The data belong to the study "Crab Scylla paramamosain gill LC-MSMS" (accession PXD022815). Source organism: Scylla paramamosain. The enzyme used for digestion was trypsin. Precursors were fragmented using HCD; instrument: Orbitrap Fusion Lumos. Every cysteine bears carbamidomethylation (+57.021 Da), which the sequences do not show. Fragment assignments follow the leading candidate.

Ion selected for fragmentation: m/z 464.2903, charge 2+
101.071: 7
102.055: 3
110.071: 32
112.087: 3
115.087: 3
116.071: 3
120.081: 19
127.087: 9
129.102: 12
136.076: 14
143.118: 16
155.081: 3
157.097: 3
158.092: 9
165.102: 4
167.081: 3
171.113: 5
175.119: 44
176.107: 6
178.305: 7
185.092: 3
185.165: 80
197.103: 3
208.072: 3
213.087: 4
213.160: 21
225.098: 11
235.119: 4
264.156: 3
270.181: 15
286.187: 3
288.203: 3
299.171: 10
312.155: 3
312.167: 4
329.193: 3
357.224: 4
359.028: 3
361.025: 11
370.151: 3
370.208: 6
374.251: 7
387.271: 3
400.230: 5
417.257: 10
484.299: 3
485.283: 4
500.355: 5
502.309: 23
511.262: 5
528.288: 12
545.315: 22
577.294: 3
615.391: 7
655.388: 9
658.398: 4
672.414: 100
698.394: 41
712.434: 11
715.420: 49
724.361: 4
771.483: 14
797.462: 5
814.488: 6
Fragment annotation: Imm-Q = 101.07; Imm-R-NH3 = 112.09; internal-VG-CO = 129.10; internal-GI-CO = 143.12; internal-VG = 157.10; y1-NH3 = 158.09; internal-GI = 171.11; y1 = 175.12; a2 = 185.17; b2 = 213.16; b3 = 270.18; internal-GIQ = 299.17; y2-NH3 = 329.19; internal-GIQA = 370.21; y3-NH3 = 400.23; y3 = 417.26; y4-NH3 = 528.29; y4 = 545.32; y5 = 658.40; y6-NH3 = 698.39; y6 = 715.42; y7-NH3 = 797.46; y7 = 814.49
Top candidate: LVGIQAK(+43.01)R - 0.80
Precursor neutral mass: 926.566 Da